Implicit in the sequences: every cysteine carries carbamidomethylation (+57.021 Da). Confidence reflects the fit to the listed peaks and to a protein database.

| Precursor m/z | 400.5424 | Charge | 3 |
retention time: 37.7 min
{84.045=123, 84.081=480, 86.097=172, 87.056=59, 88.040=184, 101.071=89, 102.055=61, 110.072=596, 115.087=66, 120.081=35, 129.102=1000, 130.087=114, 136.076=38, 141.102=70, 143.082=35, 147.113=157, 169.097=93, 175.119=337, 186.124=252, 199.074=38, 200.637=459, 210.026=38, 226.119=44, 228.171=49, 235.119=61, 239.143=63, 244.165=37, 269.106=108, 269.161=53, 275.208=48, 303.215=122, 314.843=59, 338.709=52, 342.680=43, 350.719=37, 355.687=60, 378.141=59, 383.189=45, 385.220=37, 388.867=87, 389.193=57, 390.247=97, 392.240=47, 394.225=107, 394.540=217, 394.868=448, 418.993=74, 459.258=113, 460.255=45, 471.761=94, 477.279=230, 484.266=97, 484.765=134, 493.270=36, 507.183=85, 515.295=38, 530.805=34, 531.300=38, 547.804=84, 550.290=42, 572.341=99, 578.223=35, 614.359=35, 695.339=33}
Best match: QEHEAKSSKR
P(correct): 0.99
PTMs: none
Mass error: -0.1 ppm
Bond coverage: 6 of 9
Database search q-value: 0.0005
Observed mass: 1198.605 Da
Order not shown by the fragments: Q1-E2, H3-E4, A5-K6
Peak assignments: 175.12 (y1), 303.22 (y2), 390.25 (y3), 477.28 (y4), 239.14 (y4^2), 338.71 (y6^2), 471.76 (y8^2), 314.84 (y8^3), 460.26 (y4-NH3), 394.23 (y7-H2O^2), 378.14 (b3-NH3), 507.18 (b4-NH3), 578.22 (b5-NH3), 101.07 (a1), 394.54 (precursor-H2O^3), 394.87 (precursor-NH3^3), 84.05 (Imm-E-H2O), 84.08 (Imm-K-NH3), 102.06 (Imm-E), 110.07 (Imm-H)

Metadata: Protein cleavage by trypsin. Which instrument? Q Exactive.